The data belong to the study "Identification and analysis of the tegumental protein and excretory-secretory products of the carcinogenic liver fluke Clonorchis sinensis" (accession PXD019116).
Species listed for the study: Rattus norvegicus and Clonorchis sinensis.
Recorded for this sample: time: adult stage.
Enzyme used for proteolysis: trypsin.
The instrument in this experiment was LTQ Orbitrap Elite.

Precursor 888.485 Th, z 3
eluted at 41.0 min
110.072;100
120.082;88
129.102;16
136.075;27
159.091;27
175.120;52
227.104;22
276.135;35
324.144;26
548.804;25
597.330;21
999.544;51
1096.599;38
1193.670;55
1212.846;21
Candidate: HWLLNLHQEDAIPPPEVVESALR (confidence 60%); or something unlisted (confidence 40%)
Precursor neutral mass: 2662.433 Da
Annotated peaks: 110.072 -> imm. H, 159.091 -> imm. W, 175.120 -> y1, 227.104 -> int. PE, 324.144 -> b2, 548.804 -> y10++, 597.330 -> y11++, 999.544 -> y9, 1096.599 -> y10, 1193.670 -> y11